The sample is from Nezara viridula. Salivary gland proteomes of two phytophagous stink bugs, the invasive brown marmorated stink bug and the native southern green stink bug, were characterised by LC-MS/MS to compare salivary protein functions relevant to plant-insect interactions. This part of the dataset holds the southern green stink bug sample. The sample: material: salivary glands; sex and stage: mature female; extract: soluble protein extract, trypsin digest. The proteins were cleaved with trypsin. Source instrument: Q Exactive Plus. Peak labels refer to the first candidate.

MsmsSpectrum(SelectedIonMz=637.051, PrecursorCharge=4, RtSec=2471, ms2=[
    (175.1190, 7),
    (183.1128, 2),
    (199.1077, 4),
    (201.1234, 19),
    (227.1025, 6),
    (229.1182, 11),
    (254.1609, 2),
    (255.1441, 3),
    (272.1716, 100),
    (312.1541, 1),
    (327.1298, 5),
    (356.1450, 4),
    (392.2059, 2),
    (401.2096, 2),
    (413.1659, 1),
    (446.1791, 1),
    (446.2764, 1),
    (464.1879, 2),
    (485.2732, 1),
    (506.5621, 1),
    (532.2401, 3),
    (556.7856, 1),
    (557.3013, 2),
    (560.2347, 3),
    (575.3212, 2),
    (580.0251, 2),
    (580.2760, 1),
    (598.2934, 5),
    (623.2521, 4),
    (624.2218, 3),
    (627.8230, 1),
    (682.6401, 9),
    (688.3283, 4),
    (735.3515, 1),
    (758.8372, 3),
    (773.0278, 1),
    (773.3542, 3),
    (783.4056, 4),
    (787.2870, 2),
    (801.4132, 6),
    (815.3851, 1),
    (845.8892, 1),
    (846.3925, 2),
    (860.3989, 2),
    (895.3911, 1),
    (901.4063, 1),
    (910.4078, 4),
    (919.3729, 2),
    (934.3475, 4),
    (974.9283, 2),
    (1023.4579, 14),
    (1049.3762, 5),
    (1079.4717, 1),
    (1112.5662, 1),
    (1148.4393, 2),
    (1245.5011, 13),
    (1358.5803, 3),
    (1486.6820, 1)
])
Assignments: y1 (175.12), int. EP-CO (199.11), a2 (201.12), int. EP (227.10), b2 (229.12), y2-H2O (254.16), y2-NH3 (255.14), y2 (272.17), int. PVD (312.15), int. PND (327.13), int. EPE (356.15), int. PEEG (413.17), int. GFKL (446.28), int. HPND (464.19), int. PEEGF (560.23), y19++++ (580.03), y19++++ isotope (580.28), y5 (598.29), int. PEEGFK (688.33), y6 (735.35), y12++ (758.84), y19+++ (773.03), y13++ (815.39), y7 (895.39)
Hits:
#1 VEPEEGFKLPVDFYC[+57.0215]HPNDPR (prob. 90%)
PTMs: carbamidomethylation on C15
Chemical formula: C115H165N29O35S
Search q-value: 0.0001
Protein match: Uncharacterized protein (NEZAVI_LOCUS6971, A0A9P0H836)
Residues: 80-100
Taxon: Nezara viridula
Neutral mass: 2544.175 Da